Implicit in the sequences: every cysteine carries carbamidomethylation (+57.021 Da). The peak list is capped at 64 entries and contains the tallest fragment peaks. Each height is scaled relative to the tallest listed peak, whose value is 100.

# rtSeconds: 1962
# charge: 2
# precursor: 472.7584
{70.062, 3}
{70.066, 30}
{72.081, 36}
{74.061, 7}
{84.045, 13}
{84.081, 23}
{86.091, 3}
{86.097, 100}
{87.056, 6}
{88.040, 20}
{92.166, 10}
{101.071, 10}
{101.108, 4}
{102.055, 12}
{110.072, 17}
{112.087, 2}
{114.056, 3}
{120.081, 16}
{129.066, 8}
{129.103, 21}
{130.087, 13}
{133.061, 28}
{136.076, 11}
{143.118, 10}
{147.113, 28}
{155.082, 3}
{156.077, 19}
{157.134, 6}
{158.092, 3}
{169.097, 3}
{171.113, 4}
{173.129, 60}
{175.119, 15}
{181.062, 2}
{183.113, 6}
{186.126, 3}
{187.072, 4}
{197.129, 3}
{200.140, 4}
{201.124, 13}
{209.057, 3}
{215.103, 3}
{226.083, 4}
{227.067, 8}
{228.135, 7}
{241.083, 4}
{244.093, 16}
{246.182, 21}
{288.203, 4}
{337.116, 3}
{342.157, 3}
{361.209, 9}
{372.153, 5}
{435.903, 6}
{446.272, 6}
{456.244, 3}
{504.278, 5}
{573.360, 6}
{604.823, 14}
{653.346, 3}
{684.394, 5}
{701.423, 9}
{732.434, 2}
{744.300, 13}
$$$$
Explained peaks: 86.10 is imm(L/I), 72.08 is imm(V), 147.11 is y1, 84.08 is imm(K-NH3), 246.18 is y2, 129.10 is y1-H2O, 88.04 is a1, 244.09 is b2, 130.09 is y1-NH3, 84.05 is imm(Q-NH3), 101.07 is imm(Q), 361.21 is y3, 701.42 is y6, 227.07 is b2-NH3, 573.36 is y5, 372.15 is b3, 684.39 is y6-NH3, 226.08 is b2-H2O, 101.11 is imm(K), 456.24 is internal QVLD
Best candidate: DQQVLDVK [0.98]
Mass error: +5.1 ppm
Explained intensity: 48%
Bonds covered: 5 of 7
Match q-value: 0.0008
Source protein: SUMO-activating enzyme subunit 2 (Uba2, Q9Z1F9)
Neutral mass: 943.502 Da

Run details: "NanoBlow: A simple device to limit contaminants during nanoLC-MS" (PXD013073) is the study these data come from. In terms of species, the sample is from Mus musculus. The sample: material: brain tryptic digest; dose: 100 ng peptide injected. Enzyme used for proteolysis: trypsin. Fragmentation by HCD; spectra measured on Q Exactive.